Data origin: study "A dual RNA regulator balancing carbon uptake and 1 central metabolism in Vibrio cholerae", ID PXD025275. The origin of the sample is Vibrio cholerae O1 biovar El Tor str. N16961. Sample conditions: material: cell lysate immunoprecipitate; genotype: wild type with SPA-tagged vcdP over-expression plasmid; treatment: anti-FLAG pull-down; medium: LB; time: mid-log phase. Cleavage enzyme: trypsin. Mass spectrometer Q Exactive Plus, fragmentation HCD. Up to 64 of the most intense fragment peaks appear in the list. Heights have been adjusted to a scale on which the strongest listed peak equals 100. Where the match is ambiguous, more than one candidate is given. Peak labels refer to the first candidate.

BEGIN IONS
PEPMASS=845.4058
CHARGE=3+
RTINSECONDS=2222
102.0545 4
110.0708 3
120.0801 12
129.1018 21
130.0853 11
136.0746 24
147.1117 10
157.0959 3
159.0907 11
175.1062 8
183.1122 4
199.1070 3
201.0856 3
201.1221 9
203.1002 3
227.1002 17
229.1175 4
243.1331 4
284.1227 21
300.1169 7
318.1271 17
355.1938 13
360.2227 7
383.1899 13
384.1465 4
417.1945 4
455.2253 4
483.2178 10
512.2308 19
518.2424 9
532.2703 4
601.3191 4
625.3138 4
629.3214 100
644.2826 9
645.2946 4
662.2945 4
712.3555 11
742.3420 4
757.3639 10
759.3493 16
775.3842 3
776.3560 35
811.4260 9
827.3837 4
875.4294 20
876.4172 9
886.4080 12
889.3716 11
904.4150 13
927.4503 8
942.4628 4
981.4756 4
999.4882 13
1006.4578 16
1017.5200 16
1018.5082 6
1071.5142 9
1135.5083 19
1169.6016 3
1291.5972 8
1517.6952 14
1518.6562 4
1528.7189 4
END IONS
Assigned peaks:
- 147.1117: y1
- 360.2227: y3
- 532.2703: y5
- 629.3214: y6
- 776.3560: y7
- 875.4294: y8
- 1006.4578: y9
- 1135.5083: y10
- 1291.5972: y12
- 1517.6952: y14
- 759.3493: y14^2+
- 203.1002: b2
- 318.1271: b3
- 417.1945: b4
- 518.2424: b5
- 662.2945: b7
- 775.3842: b8
- 904.4150: b9
- 1528.7189: b15
- 129.1018: y1-H2O
- 130.0853: y1-NH3
- 712.3555: y7-CH4SO
- 811.4260: y8-CH4SO
- 942.4628: y9-CH4SO
- 1071.5142: y10-CH4SO
- 300.1169: b3-H2O
- 644.2826: b7-H2O
- 757.3639: b8-H2O
- 886.4080: b9-H2O
- 999.4882: b10-H2O
- 175.1062: a2
- 157.0959: int. GV
- 183.1122: int. VT-H2O
- 199.1070: int. PE-CO
- 201.1221: int. VT
- 227.1002: int. PE
- 229.1175: int. VE
- 243.1331: int. IE
- 284.1227: int. PEG
- 383.1899: int. PEGV
- 384.1465: int. PGDN
- 483.2178: int. PGDNV
- 512.2308: int. PEGVE
- 102.0545: imm E
Putative IDs:
  TTDVTGSIELPEGVEMVM[+15.9949]PGDNVK	near certain
Chemical formula: C106H176N26O41S2 | Backbone bonds with an ion: 17 of 23 | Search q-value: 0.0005